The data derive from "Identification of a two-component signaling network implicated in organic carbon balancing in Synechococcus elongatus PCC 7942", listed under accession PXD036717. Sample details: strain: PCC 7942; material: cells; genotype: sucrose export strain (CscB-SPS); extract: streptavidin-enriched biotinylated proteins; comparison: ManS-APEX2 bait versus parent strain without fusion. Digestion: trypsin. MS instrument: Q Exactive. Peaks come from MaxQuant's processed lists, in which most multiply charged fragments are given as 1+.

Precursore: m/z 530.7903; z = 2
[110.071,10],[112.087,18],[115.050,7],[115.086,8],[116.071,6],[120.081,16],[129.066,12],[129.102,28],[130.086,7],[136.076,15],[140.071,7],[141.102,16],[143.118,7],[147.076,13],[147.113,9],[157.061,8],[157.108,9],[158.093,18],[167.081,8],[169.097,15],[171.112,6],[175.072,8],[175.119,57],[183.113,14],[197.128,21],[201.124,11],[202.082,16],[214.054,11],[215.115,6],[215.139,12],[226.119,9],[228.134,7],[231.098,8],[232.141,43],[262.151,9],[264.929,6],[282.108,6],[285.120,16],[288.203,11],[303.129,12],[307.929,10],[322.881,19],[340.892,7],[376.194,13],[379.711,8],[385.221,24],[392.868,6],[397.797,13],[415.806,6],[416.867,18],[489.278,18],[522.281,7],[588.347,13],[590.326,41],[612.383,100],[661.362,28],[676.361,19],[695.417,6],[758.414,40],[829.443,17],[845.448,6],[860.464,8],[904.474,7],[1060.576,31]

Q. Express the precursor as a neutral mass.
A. Neutral mass: 1059.566 Da; formula: (m/z − 1.00728) × 2.

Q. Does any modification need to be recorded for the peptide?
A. No modifications to list.

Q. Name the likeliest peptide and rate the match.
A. RLDTLTEGR (confident)

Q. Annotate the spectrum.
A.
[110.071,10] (?),[112.087,18] (imm. R-NH3),[115.050,7] (?),[115.086,8] (?),[116.071,6] (?),[120.081,16] (?),[129.066,12] (?),[129.102,28] (?),[130.086,7] (?),[136.076,15] (?),[140.071,7] (?),[141.102,16] (?),[143.118,7] (?),[147.076,13] (?),[147.113,9] (?),[157.061,8] (?),[157.108,9] (y1-H2O),[158.093,18] (y1-NH3),[167.081,8] (?),[169.097,15] (?),[171.112,6] (?),[175.072,8] (?),[175.119,57] (y1),[183.113,14] (?),[197.128,21] (?),[201.124,11] (?),[202.082,16] (?),[214.054,11] (?),[215.115,6] (y2-NH3),[215.139,12] (?),[226.119,9] (?),[228.134,7] (?),[231.098,8] (?),[232.141,43] (y2),[262.151,9] (?),[264.929,6] (?),[282.108,6] (?),[285.120,16] (?),[288.203,11] (?),[303.129,12] (?),[307.929,10] (?),[322.881,19] (?),[340.892,7] (?),[376.194,13] (?),[379.711,8] (?),[385.221,24] (b3),[392.868,6] (?),[397.797,13] (?),[415.806,6] (?),[416.867,18] (?),[489.278,18] (?),[522.281,7] (p-NH3^2+),[588.347,13] (?),[590.326,41] (?),[612.383,100] (?),[661.362,28] (?),[676.361,19] (y6),[695.417,6] (?),[758.414,40] (?),[829.443,17] (b7),[845.448,6] (?),[860.464,8] (?),[904.474,7] (y8),[1060.576,31] (p)

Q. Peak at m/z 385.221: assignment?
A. Identity of m/z 385.221: b3 - the first 3 residues (RLD), charge 1+.